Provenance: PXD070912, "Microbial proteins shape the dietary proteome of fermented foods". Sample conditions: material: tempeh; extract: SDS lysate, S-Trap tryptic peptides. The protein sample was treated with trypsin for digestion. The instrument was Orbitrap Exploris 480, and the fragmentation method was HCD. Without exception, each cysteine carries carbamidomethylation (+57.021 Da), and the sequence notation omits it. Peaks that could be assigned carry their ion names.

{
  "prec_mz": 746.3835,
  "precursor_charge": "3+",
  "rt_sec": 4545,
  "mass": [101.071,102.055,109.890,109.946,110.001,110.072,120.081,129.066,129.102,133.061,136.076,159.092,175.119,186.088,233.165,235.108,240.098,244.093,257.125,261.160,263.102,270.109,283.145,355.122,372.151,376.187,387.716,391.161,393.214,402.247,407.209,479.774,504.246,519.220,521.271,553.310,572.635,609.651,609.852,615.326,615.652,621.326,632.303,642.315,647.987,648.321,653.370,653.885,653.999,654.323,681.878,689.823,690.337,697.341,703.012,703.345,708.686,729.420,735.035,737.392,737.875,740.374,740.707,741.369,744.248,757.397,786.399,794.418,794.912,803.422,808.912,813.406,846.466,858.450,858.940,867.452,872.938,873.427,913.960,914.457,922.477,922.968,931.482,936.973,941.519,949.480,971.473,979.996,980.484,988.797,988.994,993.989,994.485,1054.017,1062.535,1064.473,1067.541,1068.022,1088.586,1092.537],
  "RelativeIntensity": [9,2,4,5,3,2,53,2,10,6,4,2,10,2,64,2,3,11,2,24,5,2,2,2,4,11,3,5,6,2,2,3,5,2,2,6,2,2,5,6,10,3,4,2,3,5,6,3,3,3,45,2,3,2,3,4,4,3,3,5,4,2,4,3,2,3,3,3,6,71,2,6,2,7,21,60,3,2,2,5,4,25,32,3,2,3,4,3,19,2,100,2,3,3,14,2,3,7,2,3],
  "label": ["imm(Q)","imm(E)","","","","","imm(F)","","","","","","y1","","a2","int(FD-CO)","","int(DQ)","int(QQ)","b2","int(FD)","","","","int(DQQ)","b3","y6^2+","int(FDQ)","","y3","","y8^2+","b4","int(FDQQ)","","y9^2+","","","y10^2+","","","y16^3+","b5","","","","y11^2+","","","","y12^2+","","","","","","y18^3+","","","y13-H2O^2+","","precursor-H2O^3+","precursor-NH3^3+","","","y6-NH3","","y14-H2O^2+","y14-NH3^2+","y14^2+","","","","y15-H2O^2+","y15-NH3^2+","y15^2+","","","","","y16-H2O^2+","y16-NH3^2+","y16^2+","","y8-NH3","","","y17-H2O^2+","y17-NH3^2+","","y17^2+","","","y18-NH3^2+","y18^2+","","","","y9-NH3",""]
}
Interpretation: LFDQQNEGSIFAISREQVR
Confidence: very high
Mods: none | Elemental formula: C97H153N29O32 | Theoretical neutral mass: 2236.1236 Da | Precursor error: +2.2 ppm | Cleavages seen: 13 of 18 | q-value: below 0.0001 | Neutral mass: 2236.129 Da | Order not shown by the fragments: N6-E7, A12-I13, S14-E16, Q17-V18